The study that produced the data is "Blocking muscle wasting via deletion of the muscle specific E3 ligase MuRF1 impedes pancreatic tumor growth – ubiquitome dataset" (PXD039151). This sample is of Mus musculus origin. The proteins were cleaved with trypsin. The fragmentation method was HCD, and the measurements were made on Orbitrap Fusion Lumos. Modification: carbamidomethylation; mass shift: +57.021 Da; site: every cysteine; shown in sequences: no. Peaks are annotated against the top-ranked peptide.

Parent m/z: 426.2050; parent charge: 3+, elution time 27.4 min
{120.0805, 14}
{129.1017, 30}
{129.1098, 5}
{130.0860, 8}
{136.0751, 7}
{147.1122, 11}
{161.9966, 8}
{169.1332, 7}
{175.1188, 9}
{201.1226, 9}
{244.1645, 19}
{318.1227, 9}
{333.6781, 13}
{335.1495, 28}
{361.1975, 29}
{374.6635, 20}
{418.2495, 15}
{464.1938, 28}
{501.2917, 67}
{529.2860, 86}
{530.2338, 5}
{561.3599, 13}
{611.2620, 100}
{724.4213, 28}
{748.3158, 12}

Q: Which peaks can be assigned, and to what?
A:
ion	m/z
Imm-F	120.0805
y1	175.1188
y2-NH3	318.1227
b6^2	333.6781
y2	335.1495
b3	361.1975
y5^2	374.6635
y3	464.1938
a5	501.2917
b5	529.2860
y4	611.2620
y5	748.3158

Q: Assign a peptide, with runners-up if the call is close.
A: RFGPAHFECR - very high

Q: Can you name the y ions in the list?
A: y1, y2, y3, y4 and y5.

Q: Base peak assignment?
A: The peak at m/z 611.2620 is assigned to y4, which represents the last 4 residues (FECR), charge 1+.

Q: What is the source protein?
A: Titin (Ttn, A2ASS6), residues 1722 to 1731.